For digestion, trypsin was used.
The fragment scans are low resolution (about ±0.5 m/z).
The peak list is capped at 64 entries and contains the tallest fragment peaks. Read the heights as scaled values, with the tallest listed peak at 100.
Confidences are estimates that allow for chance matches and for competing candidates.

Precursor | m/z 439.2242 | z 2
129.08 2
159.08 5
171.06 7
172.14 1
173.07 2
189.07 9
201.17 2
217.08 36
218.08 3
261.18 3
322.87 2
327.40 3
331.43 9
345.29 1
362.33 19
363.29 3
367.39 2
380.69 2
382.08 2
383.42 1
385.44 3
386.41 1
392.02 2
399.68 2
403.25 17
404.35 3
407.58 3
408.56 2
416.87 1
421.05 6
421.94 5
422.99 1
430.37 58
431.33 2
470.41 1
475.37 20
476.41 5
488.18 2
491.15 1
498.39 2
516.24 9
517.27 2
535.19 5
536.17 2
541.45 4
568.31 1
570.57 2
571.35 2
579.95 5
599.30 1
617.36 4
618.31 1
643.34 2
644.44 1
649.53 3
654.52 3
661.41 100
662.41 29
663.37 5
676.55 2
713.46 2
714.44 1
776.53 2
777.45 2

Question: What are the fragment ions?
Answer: y1-H2O (129.08); Imm-W (159.08); a2 (189.07); b2 (217.08); y2 (261.18); y5++ (331.43); y3 (362.33); y3 isotope (363.29); b3 (403.25); b3 isotope (404.35); prec-H2O++ (430.37); y4 (475.37); y4 isotope (476.41); b4 (516.24); b4 isotope (517.27); b5 (617.36); b5 isotope (618.31); y5 (661.41); y5 isotope (662.41)

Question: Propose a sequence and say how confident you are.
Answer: TDWITNK
Estimated confidence: 99%